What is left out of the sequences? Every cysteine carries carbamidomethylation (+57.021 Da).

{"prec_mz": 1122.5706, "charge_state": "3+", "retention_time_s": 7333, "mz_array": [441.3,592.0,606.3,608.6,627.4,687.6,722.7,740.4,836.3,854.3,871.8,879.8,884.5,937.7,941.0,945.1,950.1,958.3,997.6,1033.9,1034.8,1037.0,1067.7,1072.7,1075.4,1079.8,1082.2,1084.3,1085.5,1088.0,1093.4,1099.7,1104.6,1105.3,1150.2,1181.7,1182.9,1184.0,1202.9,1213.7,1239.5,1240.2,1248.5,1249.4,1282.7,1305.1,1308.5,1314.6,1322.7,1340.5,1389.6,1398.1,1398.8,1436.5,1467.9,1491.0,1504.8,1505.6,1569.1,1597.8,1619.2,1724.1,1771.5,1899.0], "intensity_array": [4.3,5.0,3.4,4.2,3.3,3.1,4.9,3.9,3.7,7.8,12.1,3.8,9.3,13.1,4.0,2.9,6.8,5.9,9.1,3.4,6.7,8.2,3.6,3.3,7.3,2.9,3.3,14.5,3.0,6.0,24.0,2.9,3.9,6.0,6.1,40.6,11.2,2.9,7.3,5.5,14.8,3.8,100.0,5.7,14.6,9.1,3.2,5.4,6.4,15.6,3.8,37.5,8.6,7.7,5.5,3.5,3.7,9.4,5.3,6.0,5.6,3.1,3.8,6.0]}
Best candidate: DNQTIDAIPVR[Label:13C(6)15N(4)]NEMYQGQTPQSFNINLLK[Label:13C(6)15N(2)]
Est. probability: 99%
Alternative assignments: none close
Chemical formula: C133[13C]12H231N35[15N]6O48S
Calculated mass: 3364.6841 Da
Error: +1.8 ppm
Share of listed intensity explained: 62%
Bonds covered: 12 of 28
Source protein: Ribitol-5-phosphate cytidylyltransferase 1 (tarI1, Q99WW8)
Protein positions: 150-178
Observed mass: 3364.690 Da
Order taken from the database: D1-N2, T4-I5, P9-V10, R11-Q16, G17-Q18, P20-F23, N24-I25, N26-K29
Annotation:
mz,ion
722.7,y6+
1181.7,y10+
1282.7,y11+
1467.9,y13+
1150.2,y19++
1248.5,y21++
1305.1,y22++
1340.5,y23++
1398.1,y24++
1504.8,y26++
1569.1,y27++
1899.0,b16+
950.1,b16++
1093.4,b19++
1322.7,b23++
1436.5,b25++
997.6,y26-H2O+++
441.3,b4-H2O+
740.4,b7-H2O+
941.0,b16-H2O++
1084.3,b19-H2O++ or y28+++
1239.5,y21-H2O++ or y21-NH3++
1182.9,y10+ isotope

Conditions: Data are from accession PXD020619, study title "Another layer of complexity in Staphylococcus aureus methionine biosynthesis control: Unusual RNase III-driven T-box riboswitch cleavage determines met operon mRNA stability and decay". The sample analysed here came from Staphylococcus aureus subsp. aureus str. Newman. Proteins were digested with trypsin. Fragmentation by CID. Low-resolution MS/MS; allow 0.5 m/z on fragment masses.